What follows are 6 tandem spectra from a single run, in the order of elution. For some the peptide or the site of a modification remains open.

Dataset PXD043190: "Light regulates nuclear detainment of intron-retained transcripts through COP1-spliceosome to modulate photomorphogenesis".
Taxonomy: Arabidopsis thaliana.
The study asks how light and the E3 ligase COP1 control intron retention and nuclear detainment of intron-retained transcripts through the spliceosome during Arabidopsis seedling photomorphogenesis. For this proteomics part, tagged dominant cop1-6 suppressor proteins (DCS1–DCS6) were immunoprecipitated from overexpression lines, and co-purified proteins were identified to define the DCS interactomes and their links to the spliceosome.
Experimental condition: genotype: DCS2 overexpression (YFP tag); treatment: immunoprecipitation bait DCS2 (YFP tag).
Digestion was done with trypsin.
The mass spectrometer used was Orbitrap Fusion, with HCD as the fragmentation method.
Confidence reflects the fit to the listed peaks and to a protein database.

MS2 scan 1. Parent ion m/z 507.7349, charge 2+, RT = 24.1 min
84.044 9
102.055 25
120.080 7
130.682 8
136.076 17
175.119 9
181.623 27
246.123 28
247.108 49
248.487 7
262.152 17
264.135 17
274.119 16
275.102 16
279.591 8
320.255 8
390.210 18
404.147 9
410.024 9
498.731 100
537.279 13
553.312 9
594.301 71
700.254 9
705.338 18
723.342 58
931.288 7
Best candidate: QYEGFQSR (prob. 99%)
Modifications: none
Monoisotopic mass: 1013.4567 Da
Observed mass: 1013.455 Da
Fragment annotation: 175.119 -> y1, 262.152 -> y2, 390.210 -> y3, 537.279 -> y4, 594.301 -> y5, 723.342 -> y6, 705.338 -> y6-H2O, 274.119 -> b2-H2O, 275.102 -> b2-NH3, 404.147 -> b3-NH3, 264.135 -> a2, 498.731 -> prec-H2O²⁺, 84.044 -> imm. E-H2O, 102.055 -> imm. E, 120.080 -> imm. F, 136.076 -> imm. Y

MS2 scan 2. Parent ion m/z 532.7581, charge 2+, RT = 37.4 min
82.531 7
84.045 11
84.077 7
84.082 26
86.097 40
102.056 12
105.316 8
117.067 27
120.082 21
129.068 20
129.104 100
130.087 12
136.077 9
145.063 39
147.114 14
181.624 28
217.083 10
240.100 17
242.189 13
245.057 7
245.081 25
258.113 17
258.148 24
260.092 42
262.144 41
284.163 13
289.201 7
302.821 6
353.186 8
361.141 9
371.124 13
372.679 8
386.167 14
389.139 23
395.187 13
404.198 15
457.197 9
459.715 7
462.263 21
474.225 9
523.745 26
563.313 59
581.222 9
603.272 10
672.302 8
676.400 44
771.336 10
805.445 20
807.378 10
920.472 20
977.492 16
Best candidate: SGDELTSLKD (prob. 99%)
Modifications: none
Monoisotopic mass: 1063.5033 Da
Observed mass: 1063.502 Da
Fragment annotation: 262.144 -> y2, 462.263 -> y4, 563.313 -> y5, 676.400 -> y6, 805.445 -> y7, 920.472 -> y8, 977.492 -> y9, 145.063 -> b2, 260.092 -> b3, 389.139 -> b4, 603.272 -> b6, 371.124 -> b4-H2O, 117.067 -> a2, 361.141 -> a4, 242.189 -> int(LK), 245.081 -> int(DE), 84.045 -> imm. E-H2O, 84.082 -> imm. K-NH3, 86.097 -> imm. L/I, 102.056 -> imm. E

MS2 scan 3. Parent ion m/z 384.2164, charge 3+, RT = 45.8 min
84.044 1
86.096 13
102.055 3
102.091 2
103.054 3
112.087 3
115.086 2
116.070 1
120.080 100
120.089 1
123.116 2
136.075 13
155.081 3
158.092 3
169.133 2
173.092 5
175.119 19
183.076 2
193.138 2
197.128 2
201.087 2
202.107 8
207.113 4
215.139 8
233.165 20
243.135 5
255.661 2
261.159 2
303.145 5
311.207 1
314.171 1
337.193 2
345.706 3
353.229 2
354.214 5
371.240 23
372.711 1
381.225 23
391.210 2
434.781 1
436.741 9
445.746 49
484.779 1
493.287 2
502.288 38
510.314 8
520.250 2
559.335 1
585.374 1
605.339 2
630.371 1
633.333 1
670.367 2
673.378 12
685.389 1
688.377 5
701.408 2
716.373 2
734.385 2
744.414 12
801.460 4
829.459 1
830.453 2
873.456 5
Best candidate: FLEAYRPVR (prob. 99%)
Modifications: none
Monoisotopic mass: 1149.6295 Da
Observed mass: 1149.627 Da
Fragment annotation: 175.119 -> y1, 371.240 -> y3, 345.706 -> y5²⁺, 381.225 -> y6²⁺, 445.746 -> y7²⁺, 502.288 -> y8²⁺, 261.159 -> b2, 158.092 -> y1-NH3, 353.229 -> y3-H2O, 354.214 -> y3-NH3, 510.314 -> y4-NH3, 255.661 -> y4-NH3²⁺, 673.378 -> y5-NH3, 337.193 -> y5-NH3²⁺, 744.414 -> y6-NH3, 372.711 -> y6-NH3²⁺, 873.456 -> y7-NH3, 436.741 -> y7-H2O²⁺, 493.287 -> y8-H2O²⁺, 233.165 -> a2, 169.133 -> int(PV-CO), 173.092 -> int(EA-CO), 183.076 -> int(EA-H2O), 197.128 -> int(PV), 201.087 -> int(EA), 215.139 -> int(LE-CO), 243.135 -> int(LE), 314.171 -> int(LEA), 391.210 -> int(AYR), 520.250 -> int(EAYR), 84.044 -> imm. E-H2O, 86.096 -> imm. L/I, 102.055 -> imm. E, 112.087 -> imm. R-NH3, 120.080 -> imm. F, 136.075 -> imm. Y

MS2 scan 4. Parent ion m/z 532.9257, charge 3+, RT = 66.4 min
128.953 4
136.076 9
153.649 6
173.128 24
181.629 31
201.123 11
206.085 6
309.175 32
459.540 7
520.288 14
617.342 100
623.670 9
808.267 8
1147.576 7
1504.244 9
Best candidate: TVDSSYGGNVPTFPR (prob. 60%)
Observed mass: 1595.755 Da
Fragment annotation: 520.288 -> y4, 617.342 -> y5, 309.175 -> y5²⁺, 201.123 -> b2, 173.128 -> a2, 136.076 -> imm. Y

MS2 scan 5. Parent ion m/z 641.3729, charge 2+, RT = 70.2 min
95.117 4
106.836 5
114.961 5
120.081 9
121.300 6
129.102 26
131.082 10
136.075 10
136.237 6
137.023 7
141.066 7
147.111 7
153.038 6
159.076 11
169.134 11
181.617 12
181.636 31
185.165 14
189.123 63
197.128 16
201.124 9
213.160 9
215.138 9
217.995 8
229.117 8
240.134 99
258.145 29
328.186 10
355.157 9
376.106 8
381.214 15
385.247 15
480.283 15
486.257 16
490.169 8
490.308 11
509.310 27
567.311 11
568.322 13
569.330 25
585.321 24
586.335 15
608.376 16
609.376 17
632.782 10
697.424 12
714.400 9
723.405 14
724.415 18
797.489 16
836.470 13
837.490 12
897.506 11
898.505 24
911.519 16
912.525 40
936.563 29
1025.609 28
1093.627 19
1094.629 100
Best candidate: GTVLDVKPSPVVA (prob. 99%)
Modifications: none
Monoisotopic mass: 1280.7340 Da
Observed mass: 1280.731 Da
Fragment annotation: 189.123 -> y2, 385.247 -> y4, 569.330 -> y6, 697.424 -> y7, 911.519 -> y9, 159.076 -> b2, 258.145 -> b3, 486.257 -> b5, 585.321 -> b6, 897.506 -> b9, 1093.627 -> b11, 141.066 -> b2-H2O, 240.134 -> b3-H2O, 567.311 -> b6-H2O, 131.082 -> a2, 328.186 -> int(VLD), 381.214 -> int(PSPV), 480.283 -> int(PSPVV)

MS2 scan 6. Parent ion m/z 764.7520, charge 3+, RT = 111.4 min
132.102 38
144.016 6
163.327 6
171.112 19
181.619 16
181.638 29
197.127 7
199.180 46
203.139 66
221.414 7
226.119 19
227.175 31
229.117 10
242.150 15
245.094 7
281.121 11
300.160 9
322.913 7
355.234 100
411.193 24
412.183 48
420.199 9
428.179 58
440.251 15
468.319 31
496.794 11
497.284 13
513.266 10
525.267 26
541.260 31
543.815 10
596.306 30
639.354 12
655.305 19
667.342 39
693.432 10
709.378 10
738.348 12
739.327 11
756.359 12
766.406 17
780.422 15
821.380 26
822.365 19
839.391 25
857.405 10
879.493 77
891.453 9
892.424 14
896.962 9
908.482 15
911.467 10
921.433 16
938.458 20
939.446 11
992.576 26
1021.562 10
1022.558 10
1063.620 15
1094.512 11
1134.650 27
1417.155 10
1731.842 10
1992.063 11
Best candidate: IIQLPQGELAAPTNDINTTVAL (prob. 90%)
Modifications: none
Monoisotopic mass: 2291.2373 Da
Observed mass: 2291.234 Da
Fragment annotation: 132.102 -> y1, 203.139 -> y2, 227.175 -> b2, 355.234 -> b3, 468.319 -> b4, 693.432 -> b6, 879.493 -> b8, 992.576 -> b9, 1063.620 -> b10, 1134.650 -> b11, 199.180 -> a2, 412.183 -> int(PQGE), 428.179 -> int(PTND), 525.267 -> int(PQGEL), 541.260 -> int(PTNDI), 596.306 -> int(PQGELA), 655.305 -> int(PTNDIN)